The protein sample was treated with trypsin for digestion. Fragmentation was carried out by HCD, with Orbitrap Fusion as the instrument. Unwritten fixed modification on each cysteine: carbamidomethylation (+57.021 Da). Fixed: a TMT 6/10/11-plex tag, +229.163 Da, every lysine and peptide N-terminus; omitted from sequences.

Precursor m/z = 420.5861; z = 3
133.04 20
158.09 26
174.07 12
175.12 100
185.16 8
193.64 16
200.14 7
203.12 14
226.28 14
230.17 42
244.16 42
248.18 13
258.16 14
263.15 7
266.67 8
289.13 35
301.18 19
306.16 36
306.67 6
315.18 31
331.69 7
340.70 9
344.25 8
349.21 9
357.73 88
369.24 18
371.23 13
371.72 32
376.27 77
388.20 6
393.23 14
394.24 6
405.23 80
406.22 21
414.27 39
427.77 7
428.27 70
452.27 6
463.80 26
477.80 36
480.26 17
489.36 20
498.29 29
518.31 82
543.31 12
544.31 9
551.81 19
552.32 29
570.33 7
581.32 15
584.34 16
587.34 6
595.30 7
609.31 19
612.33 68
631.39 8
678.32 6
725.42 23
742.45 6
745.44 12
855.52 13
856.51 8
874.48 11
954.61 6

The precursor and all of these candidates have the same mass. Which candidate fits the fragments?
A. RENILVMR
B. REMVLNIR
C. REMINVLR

RENILVMR, labeled A.

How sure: 99%
Matched peaks: y_1-NH3 at 158.09, y_1 at 175.12, b_1^2 at 193.64, y_3^2 at 203.12, tag ion at 230.17, b_2^2 at 258.16, y_2-NH3 at 289.13, y_2 at 306.16, b_3-NH3^2 at 306.67, b_3^2 at 315.18, b_4^2 at 371.72, y_3-NH3 at 388.20, y_3 at 405.23, b_5^2 at 428.27, b_6^2 at 477.80, b_2-NH3 at 498.29, y_4 at 518.31, b_3-NH3 at 612.33, y_5 at 631.39, b_4-NH3 at 725.42, b_4 at 742.45, y_6 at 745.44, b_5 at 855.52, y_7 at 874.48